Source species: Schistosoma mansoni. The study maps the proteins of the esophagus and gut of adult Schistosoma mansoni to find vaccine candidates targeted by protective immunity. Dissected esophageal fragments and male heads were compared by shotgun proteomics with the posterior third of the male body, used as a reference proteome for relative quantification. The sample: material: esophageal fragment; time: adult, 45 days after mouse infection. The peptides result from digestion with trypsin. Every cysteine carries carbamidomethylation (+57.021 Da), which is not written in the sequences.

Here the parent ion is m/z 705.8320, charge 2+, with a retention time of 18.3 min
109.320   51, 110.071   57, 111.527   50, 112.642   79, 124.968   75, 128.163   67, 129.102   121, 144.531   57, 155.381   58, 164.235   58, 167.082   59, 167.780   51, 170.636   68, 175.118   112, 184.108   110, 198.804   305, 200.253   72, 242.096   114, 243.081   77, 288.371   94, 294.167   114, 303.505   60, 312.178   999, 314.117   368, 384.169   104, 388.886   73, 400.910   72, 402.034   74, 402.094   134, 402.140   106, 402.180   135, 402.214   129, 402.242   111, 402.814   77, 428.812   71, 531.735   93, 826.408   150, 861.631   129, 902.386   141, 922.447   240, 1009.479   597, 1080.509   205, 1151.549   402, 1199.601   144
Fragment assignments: y1 +R 175.118 | y2 +H 312.178 | y8 922.447 | y9 +S 1009.479 | y10 +A 1080.509 | y11 +A 1151.549 | b4 402.180 | y2-18 294.167 | b2-18 242.096 | b2-17 243.081 | b3-17 314.117 | b4-18 384.169 | Imm-H 110.071
ID: QMAASSTGLHDHR, 0.99
Modifications: none; Chemical formula: C56H91N21O20S; Calculated mass: 1409.6470 Da; Explained intensity: 55%; Backbone bonds with an ion: 6 of 12; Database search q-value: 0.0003; Order taken from the database: Q1-M2, S6-D11